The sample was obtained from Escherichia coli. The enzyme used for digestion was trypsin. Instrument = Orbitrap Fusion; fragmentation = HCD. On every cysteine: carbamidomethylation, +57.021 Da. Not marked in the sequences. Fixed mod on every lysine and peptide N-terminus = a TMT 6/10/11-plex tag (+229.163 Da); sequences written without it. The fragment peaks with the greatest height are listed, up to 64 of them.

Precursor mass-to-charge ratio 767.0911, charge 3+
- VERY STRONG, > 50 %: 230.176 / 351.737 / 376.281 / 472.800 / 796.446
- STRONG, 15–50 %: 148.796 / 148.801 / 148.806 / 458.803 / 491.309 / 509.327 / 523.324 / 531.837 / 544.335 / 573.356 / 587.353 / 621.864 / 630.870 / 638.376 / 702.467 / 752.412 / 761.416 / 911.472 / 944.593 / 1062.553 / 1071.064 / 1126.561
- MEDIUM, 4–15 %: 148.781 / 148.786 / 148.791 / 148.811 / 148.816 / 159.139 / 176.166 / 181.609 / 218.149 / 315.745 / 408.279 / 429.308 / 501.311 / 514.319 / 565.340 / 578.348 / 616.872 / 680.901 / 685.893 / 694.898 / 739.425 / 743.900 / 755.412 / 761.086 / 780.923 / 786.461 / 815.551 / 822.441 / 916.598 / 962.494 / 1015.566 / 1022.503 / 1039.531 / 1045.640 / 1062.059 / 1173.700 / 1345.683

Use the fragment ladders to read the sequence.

In neutral form, the 3+ precursor at m/z 767.0911 has a mass of 2298.251 Da.

y ladder from the C-terminus, baseline water + proton = 19.018:
y1 376.281: +357.263 = K(+229.16)
y2 491.309: +115.028 = D
y3 638.376: +147.067 = F
y4 739.425: +101.049 = T
y5 796.446: +57.021 = G
y6 911.472: +115.026 = D
y7 1039.531: +128.059 = Q
y8 1126.561: +87.030 = S
Beyond the last y ion, up to the whole peptide (MH+): 1172.70 = an unread stretch

Reading from the N-terminal end, the b series starts at a proton (1.007):
b2 702.467: +701.460 = possibly D + K(+229.16), after taking off the terminal +229.16 (order not shown)
b3 815.551: +113.084 = L/I
b4 944.593: +129.042 = E
b5 1045.640: +101.047 = T
b6 1173.700: +128.060 = Q

Reading, N- to C-terminus: <gap 701.460>LETQSQDGTFDK (unresolved stretches are given as masses). Each L may be isoleucine.

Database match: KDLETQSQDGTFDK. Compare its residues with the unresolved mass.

The gap of 701.460 is (+229.16)-K(+229.16)D, calculated 701.448.
Whole peptide: calculated 2298.231 Da, measured 2298.251.

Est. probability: 0.99
Interpreted peaks:
- y1+, 376.281
- y2+, 491.309
- y3+, 638.376
- y4+, 739.425
- y5+, 796.446
- y6+, 911.472
- y7+, 1039.531
- y8+, 1126.561
- b2+, 702.467
- b2++, 351.737
- b3+, 815.551
- b3++, 408.279
- b4+, 944.593
- b4++, 472.800
- b5+, 1045.640
- b5++, 523.324
- b6+, 1173.700
- b6++, 587.353
- b7++, 630.870
- b8++, 694.898
- b9++, 752.412
- b10++, 780.923
- b13++, 962.494
- y7-NH3+, 1022.503
- b5-H2O++, 514.319
- b6-H2O++, 578.348
- b7-H2O++, 621.864
- b8-H2O++, 685.893
- b9-NH3++, 743.900
- b11-H2O++, 822.441
- a4+, 916.598
- precursor-H2O+++, 761.086
- precursor-NH3+++, 761.416